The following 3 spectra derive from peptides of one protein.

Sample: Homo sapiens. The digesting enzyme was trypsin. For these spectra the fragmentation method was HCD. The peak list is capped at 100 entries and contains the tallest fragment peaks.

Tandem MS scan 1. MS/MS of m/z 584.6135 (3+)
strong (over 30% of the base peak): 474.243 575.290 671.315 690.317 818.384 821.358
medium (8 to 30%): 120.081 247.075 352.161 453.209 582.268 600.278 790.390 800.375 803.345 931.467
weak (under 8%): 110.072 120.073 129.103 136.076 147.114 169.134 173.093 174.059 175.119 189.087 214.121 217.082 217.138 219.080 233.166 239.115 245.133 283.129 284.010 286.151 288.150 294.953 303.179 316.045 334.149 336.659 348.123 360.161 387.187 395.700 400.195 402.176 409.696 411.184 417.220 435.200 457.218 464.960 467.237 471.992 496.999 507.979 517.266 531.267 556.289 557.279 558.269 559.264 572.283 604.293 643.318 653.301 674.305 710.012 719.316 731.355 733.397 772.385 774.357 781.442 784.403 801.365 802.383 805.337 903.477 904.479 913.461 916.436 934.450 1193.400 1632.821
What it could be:
1. DVHTFAFIMDTGNQR, 0.99
Marked peaks:
| m/z | ion |
|---|---|
| 110.07 | imm H |
| 120.08 | imm F |
| 175.12 | y1 |
| 189.09 | int DT-28 |
| 217.08 | int DT |
| 217.14 | int IM-28 |
| 219.08 | int MD-28 |
| 239.12 | int HT |
| 245.13 | int IM |
| 247.08 | int MD |
| 286.15 | y2-17 |
| 288.15 | y5^2 |
| 303.18 | y2 |
| 334.15 | b3-18 |
| 336.66 | y6-18^2 |
| 348.12 | int MDT |
| 352.16 | b3 |
| 360.16 | int IMD |
| 400.20 | y3-17 |
| 402.18 | y7-18^2 |
| 409.70 | b7^2 |
| 411.18 | y7^2 |
| 417.22 | y3 |
| 435.20 | b4-18 |
| 453.21 | b4 |
| 457.22 | y4-17 |
| 474.24 | y4 |
| 557.28 | y5-18 |
| 558.27 | y5-17 |
| 572.28 | a5 |
| 575.29 | y5 |
| 582.27 | b5-18 |
| 600.28 | b5 |
| 643.32 | a6 |
| 653.30 | b6-18 |
| 671.32 | b6 |
| 690.32 | y6 |
| 790.39 | a7 |
| 800.38 | b7-18 |
| 803.35 | y7-18 |
| 818.38 | b7 |
| 821.36 | y7 |
| 903.48 | a8 |
| 904.48 | a8 isotope |
| 913.46 | b8-18 |
| 916.44 | y8-18 |
| 931.47 | b8 |
| 934.45 | y8 |

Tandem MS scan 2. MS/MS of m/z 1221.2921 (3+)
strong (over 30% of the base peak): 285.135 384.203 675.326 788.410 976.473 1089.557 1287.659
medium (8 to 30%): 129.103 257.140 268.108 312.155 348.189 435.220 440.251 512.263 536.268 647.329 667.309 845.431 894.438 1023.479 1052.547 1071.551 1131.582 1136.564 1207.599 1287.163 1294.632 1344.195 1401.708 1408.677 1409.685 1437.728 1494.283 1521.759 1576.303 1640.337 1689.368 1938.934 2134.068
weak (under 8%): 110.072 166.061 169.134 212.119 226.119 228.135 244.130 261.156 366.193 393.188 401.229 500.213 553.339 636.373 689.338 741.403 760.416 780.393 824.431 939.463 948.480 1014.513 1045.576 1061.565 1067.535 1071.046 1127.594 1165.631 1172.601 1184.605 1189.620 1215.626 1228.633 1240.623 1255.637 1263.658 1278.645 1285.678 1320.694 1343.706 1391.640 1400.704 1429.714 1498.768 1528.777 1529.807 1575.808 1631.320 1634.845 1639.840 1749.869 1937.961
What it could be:
1. FHVQYLGMLPVDKPVGMDILNSAIENLMTSSNK, 0.99
Marked peaks:
| m/z | ion |
|---|---|
| 110.07 | imm H |
| 129.10 | y1-18 |
| 228.14 | int VQ |
| 244.13 | y2-17 |
| 257.14 | a2 |
| 261.16 | y2 |
| 285.14 | b2 |
| 312.16 | int PVD |
| 348.19 | y3 |
| 366.19 | b3-18 |
| 384.20 | b3 |
| 435.22 | y4 |
| 440.25 | int PVDK |
| 512.26 | b4 |
| 536.27 | y5 |
| 636.37 | int PVDKPV |
| 647.33 | a5 |
| 667.31 | y6 |
| 675.33 | b5 |
| 760.42 | a6 |
| 780.39 | y7 |
| 788.41 | b6 |
| 845.43 | b7 |
| 894.44 | y8 |
| 948.48 | b17-17^2 |
| 976.47 | b8 |
| 1014.51 | b18^2 |
| 1023.48 | y9 |
| 1061.57 | a9 |
| 1067.54 | y20^2 |
| 1071.05 | b19^2 |
| 1071.55 | b9-18 |
| 1089.56 | b9 |
| 1127.59 | b20^2 |
| 1131.58 | y21^2 |
| 1136.56 | y10 |
| 1184.61 | b21^2 |
| 1207.60 | y11 |
| 1263.66 | b23^2 |
| 1278.65 | y24-17^2 |
| 1285.68 | b11 |
| 1287.16 | y24^2 |
| 1287.66 | y24^2 isotope |
| 1294.63 | y12 |
| 1343.71 | y25^2 |
| 1391.64 | y13-17 |
| 1400.70 | b12 |
| 1401.71 | b12 isotope |
| 1408.68 | y13 |
| 1409.69 | y13 isotope |
| 1437.73 | y27^2 |
| 1521.76 | y14 |
| 1575.81 | y29^2 |
| 1576.30 | y29^2 isotope |
| 1631.32 | y30-17^2 |
| 1634.85 | y15 |
| 1639.84 | y30^2 |
| 1640.34 | y30^2 isotope |
| 1689.37 | y31^2 |
| 1749.87 | y16 |
| 2134.07 | y20 |

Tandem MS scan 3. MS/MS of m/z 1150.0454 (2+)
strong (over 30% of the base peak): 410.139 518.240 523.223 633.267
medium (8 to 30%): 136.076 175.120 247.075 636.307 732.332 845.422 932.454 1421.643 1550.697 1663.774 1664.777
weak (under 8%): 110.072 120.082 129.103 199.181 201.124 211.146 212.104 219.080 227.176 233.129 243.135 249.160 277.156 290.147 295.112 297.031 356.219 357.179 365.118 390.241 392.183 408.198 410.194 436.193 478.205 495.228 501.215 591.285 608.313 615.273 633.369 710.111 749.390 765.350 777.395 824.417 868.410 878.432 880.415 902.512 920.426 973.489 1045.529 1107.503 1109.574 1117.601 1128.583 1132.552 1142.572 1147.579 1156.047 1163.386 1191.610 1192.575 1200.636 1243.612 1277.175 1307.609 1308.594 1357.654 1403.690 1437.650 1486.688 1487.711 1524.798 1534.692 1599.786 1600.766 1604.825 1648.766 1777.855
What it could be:
1. DMYLILENDM[+15.9949]LSLVDPMDR, 0.99
Marked peaks:
| m/z | ion |
|---|---|
| 136.08 | imm Y |
| 175.12 | y1 |
| 199.18 | int LI-28 |
| 201.12 | int LS |
| 219.08 | a2 |
| 227.18 | int LI |
| 243.14 | int LE |
| 247.08 | b2 |
| 249.16 | int YL-28 |
| 277.16 | int YL |
| 290.15 | y2 |
| 295.11 | int MY |
| 356.22 | int ILE |
| 357.18 | int LEN |
| 390.24 | int YLI |
| 408.20 | int MYL |
| 410.14 | b3 |
| 495.23 | a4 |
| 501.22 | y4-17 |
| 518.24 | y4 |
| 523.22 | b4 |
| 608.31 | a5 |
| 633.27 | y5 |
| 636.31 | b5 |
| 732.33 | y6 |
| 749.39 | b6 |
| 845.42 | y7 |
| 878.43 | b7 |
| 880.42 | y15-17^2 |
| 932.45 | y8 |
| 1045.53 | y9 |
| 1107.50 | b9 |
| 1192.58 | y10 |
| 1307.61 | y11 |
| 1421.64 | y12 |
| 1486.69 | y13-64 |
| 1550.70 | y13 |
| 1663.77 | y14 |
| 1664.78 | y14 isotope |

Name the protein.
Amyloid beta precursor protein binding family B member 2 (APBB2, Q92870).

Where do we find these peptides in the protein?
DMYLILENDMLSLVDPMDR (469-487), FHVQYLGMLPVDKPVGMDILNSAIENLMTSSNK (590-622), DVHTFAFIMDTGNQR (665-679).

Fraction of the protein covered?
The peptides include 67 of the 758 residues of the protein (9%).